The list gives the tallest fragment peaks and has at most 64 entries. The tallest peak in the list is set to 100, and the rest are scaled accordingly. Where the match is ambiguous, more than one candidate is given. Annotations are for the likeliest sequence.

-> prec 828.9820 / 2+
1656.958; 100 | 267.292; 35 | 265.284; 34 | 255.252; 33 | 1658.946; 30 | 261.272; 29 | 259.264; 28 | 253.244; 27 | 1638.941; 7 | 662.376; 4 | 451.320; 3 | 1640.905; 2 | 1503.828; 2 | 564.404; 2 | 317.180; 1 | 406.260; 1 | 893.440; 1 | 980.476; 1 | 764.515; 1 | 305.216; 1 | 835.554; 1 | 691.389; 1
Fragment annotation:
451.320: y1
564.404: y2
764.515: y4
835.554: y5
406.260: b1
662.376: b4
893.440: b6
980.476: b7
1656.958: p
Match: (tmtpro)-TNAAC(cam)ASLLK(tmtpro)
ID confidence: 0.90
Error: -1.9 ppm; Share of listed intensity explained: 33%; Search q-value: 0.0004; Specificity: one end was not made by the enzyme; Order not shown by the fragments: N2-A4

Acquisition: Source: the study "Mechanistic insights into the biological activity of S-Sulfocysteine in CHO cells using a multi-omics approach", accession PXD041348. Derived from Cricetulus griseus. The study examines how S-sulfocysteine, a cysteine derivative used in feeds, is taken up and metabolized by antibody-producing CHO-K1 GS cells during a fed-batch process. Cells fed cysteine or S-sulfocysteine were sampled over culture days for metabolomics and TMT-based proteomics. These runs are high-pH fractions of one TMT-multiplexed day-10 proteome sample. Sample conditions: run type: fraction series; strain: CHO-K1 GS; material: cells; extract: tryptic peptides, high pH reversed-phase fraction; fraction: fraction 4. Proteins were proteolysed with trypsin. Instrument of acquisition: timsTOF Pro.